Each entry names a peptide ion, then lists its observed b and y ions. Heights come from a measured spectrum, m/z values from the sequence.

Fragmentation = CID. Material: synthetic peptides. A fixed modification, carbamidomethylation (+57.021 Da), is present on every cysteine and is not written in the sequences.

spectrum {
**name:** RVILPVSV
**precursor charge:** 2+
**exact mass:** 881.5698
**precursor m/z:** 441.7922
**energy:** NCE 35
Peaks
205.1183  54 y2; 290.2025  4 b5^2; 339.7367  6 b6^2; 369.2609  7 b3; 383.2527  61 b7^2;
401.2395  26 y4; 482.3449  36 b4; 514.3235  4 y5; 678.4661  100 b6; 765.4981  31 b7
}

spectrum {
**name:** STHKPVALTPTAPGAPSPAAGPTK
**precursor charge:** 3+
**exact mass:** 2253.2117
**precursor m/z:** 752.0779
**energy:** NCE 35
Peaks
402.2347  2 y4; 413.2269  3 y9^2; 454.2408  2 b4; 468.2691  5 b9^2; 516.7955  2 b10^2;
525.7825  34 y12^2; 561.3011  7 y13^2; 567.3193  6 b11^2; 602.8379  100 b12^2; 641.3617  3 y7;
650.3621  1 b6; 651.3643  7 b13^2; 660.3513  25 y15^2; 679.8750  6 b14^2; 710.8752  5 y16^2;
715.3936  64 b15^2; 721.3992  2 b7; 728.3937  2 y8; 807.4359  3 b17^2; 825.4465  43 y9;
834.4832  6 b8; 891.4809  3 b19^2; 896.4836  4 y10; 900.9963  3 y20^2; 926.9995  2 b20^2;
935.5309  25 b9; 953.5051  6 y11; 955.5101  2 b21^2; 1050.5579  72 y12; 1121.5950  3 y13;
1133.6313  2 b11; 1204.6685  19 b12; 1319.6954  2 y15
}

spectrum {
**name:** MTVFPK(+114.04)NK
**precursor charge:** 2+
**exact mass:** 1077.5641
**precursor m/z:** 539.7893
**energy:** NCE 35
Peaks
233.0954  10 b2; 261.1557  2 y2; 300.6768  4 y4^2; 332.1638  13 b3; 374.2110  5 y5^2;
423.7452  18 y6^2; 474.2691  9 y7^2; 479.2323  18 b4; 503.2936  4 y3; 600.3464  100 y4;
747.4148  62 y5; 818.4229  2 b6; 846.4832  32 y6; 932.4658  3 b7; 947.5309  6 y7
}

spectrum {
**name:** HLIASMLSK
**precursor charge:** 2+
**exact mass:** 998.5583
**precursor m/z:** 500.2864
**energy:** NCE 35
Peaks
234.1448  6 y2; 251.1503  48 b2; 347.2289  4 y3; 364.2343  7 b3; 427.2336  3 b8^2;
435.2714  2 b4; 478.2694  1 y4; 565.3014  4 y5; 636.3385  26 y6; 653.3439  5 b6;
749.4226  100 y7; 766.4280  8 b7; 853.4600  5 b8; 862.5067  22 y8
}

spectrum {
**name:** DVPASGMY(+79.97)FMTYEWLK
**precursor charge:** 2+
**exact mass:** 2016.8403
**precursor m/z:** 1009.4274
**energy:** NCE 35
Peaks
575.3188  2 y4; 738.3821  2 y5; 818.3348  2 y12^2; 839.4298  3 y6; 901.3162  2 b8;
902.3798  100 y14^2; 951.9139  2 y15^2; 970.4703  2 y7; 1048.3845  1 b9; 1117.5387  3 y8;
1179.4250  2 b10; 1280.4728  1 b11; 1360.5684  3 y9; 1443.5360  1 b12; 1491.6088  1 y10;
1548.6302  4 y11; 1572.5786  2 b13; 1635.6624  3 y12
}